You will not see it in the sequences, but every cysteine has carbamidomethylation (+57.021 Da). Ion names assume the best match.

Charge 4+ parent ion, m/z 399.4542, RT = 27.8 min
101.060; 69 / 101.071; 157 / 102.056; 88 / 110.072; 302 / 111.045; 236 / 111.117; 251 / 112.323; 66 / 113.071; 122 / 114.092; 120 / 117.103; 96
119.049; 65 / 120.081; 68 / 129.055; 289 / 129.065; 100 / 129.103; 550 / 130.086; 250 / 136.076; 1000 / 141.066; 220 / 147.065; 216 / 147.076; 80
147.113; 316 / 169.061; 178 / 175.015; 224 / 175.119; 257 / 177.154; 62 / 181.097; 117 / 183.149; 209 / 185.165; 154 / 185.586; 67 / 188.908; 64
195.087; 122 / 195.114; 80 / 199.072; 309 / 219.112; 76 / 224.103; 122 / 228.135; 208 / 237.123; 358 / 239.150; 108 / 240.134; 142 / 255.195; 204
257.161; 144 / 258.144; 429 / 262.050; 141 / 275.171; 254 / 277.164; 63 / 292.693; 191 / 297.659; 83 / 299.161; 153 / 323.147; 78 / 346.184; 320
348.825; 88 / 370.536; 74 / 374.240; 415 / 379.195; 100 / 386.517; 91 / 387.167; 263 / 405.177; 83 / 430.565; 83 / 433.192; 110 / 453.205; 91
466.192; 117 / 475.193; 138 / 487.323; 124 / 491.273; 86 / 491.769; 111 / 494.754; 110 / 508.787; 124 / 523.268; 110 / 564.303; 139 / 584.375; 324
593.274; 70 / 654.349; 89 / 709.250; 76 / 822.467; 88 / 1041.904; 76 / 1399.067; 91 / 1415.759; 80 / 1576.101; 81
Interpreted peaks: 136.076 is imm Y, 129.103 is y1-H2O, 258.144 is y2-NH3, 374.240 is y3, 584.375 is y5, 147.113 is y1, 110.072 is imm H, 387.167 is b7^2, 275.171 is y2, 130.086 is y1-NH3, 292.693 is y5^2, 169.061 is b2-H2O, 101.071 is imm Q, 257.161 is y2-H2O, 564.303 is y10-NH3^2, 508.787 is y9^2, 487.323 is y4, 433.192 is int(GHHT), 654.349 is y11^2, 102.056 is a1, 323.147 is int(QGH)
Potential peptides:
* EGTYQGHHTPIVQK (confidence 0.99)
Modified residues: none
Precursor error: -1.4 ppm
Share of listed intensity explained: 42%
Backbone bonds with an ion: 8 of 13
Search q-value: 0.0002

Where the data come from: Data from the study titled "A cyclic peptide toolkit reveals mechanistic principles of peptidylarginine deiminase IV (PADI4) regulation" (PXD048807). Species of origin: Mus musculus. The study develops cyclic peptide modulators of the citrullinating enzyme PADI4. A biotinylated inert PADI4 binder (bio-PADI4_7) or its scrambled control was used to pull down PADI4 and its interacting proteins from mouse embryonic stem cells stably expressing human PADI4. The cells were grown in serum medium or in KSR/2i medium, which activates PADI4, in triplicate. Sample conditions: strain: E14 mouse embryonic stem cells; material: cell lysate; genotype: stable expression of human PADI4; extract: cyclic peptide pull-down. The protease here was trypsin. Setup: Q Exactive, HCD.